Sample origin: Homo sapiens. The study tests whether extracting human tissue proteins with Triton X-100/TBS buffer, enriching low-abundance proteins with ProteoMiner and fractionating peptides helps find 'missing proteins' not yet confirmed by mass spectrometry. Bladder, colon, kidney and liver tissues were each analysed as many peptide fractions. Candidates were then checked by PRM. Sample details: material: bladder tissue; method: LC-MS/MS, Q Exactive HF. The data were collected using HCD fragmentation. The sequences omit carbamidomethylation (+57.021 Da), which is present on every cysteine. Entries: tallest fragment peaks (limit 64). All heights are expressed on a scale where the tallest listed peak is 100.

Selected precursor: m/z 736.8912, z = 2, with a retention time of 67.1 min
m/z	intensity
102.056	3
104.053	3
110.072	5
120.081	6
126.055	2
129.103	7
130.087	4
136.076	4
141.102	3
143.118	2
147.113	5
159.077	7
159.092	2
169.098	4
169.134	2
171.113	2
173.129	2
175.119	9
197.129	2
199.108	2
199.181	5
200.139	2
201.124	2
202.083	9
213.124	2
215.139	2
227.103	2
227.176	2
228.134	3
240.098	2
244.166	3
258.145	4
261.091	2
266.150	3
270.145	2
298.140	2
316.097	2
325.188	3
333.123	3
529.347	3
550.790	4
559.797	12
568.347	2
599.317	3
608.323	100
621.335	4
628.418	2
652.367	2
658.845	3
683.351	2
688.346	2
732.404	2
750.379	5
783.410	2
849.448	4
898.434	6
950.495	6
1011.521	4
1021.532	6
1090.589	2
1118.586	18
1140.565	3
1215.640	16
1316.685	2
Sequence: SAVPPATVEAFVER
Confidence in the match: secure
Not ruled out: n/a
Mods: none | Calculated monoisotopic mass: 1471.7671 Da | Precursor mass error: +0.5 ppm | Share of listed intensity explained: 67% | Bond coverage: 9 of 13 | From protein: Calcium-activated chloride channel regulator 2 (CLCA2, Q9UQC9) | Protein's organism: Homo sapiens | Measured neutral mass: 1471.768 Da | Order not fixed by the main ion series: S1-A2, A10-E13
Peak assignments:
102.056	3	Imm-E
104.053	3	n/a
110.072	5	n/a
120.081	6	Imm-F
126.055	2	n/a
129.103	7	n/a
130.087	4	n/a
136.076	4	n/a
141.102	3	internal PA-28
143.118	2	internal AV-28
147.113	5	n/a
159.077	7	b2
159.092	2	n/a
169.098	4	internal PA
169.134	2	internal VP-28
171.113	2	internal AV
173.129	2	internal TV-28
175.119	9	y1
197.129	2	internal VP
199.108	2	n/a
199.181	5	n/a
200.139	2	n/a
201.124	2	internal TV
202.083	9	n/a
213.124	2	n/a
215.139	2	n/a
227.103	2	n/a
227.176	2	n/a
228.134	3	n/a
240.098	2	n/a
244.166	3	n/a
258.145	4	b3
261.091	2	n/a
266.150	3	internal PPA
270.145	2	internal PAT
298.140	2	n/a
316.097	2	n/a
325.188	3	n/a
333.123	3	n/a
529.347	3	n/a
550.790	4	y10-18^2
559.797	12	y10^2
568.347	2	n/a
599.317	3	y11-18^2
608.323	100	y11^2
621.335	4	y5
628.418	2	n/a
652.367	2	n/a
658.845	3	n/a
683.351	2	n/a
688.346	2	n/a
732.404	2	n/a
750.379	5	y6
783.410	2	n/a
849.448	4	y7
898.434	6	n/a
950.495	6	y8
1011.521	4	n/a
1021.532	6	y9
1090.589	2	n/a
1118.586	18	y10
1140.565	3	n/a
1215.640	16	y11
1316.685	2	n/a